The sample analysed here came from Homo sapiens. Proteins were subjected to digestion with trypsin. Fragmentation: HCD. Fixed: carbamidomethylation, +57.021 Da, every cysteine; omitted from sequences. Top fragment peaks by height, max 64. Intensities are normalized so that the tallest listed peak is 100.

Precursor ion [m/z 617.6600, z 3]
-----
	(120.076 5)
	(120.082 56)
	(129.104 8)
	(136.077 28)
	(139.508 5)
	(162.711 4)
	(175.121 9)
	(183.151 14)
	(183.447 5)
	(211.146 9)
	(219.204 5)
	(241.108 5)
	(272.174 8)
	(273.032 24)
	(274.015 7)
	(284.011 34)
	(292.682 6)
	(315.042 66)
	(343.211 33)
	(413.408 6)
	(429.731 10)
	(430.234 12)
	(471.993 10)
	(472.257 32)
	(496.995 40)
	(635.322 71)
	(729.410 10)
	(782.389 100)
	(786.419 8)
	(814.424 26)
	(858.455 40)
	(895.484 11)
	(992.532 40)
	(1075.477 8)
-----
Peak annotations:
| m/z | ion |
|---|---|
| 782.389 | y6 |
| 635.322 | y5 |
| 120.082 | F immonium |
| 992.532 | y8 |
| 343.211 | y3 |
| 472.257 | y4 |
| 136.077 | Y immonium |
| 183.151 | internal PL-28 |
| 430.234 | b7^2 |
| 895.484 | y7 |
| 211.146 | internal PL |
| 175.121 | y1 |
| 272.174 | y2 |
| 292.682 | b5-18^2 |
ID: [+42.0106]-KGKVFQEPLFYEAPR (90%)
Mods: acetylation on the N-terminus | Elemental formula: C88H131N21O23 | Theoretical neutral mass: 1849.9727 Da | Matched intensity: 57% | Organism: Homo sapiens | Neutral mass: 1849.958 Da | Residues the ladder does not order: K1-E7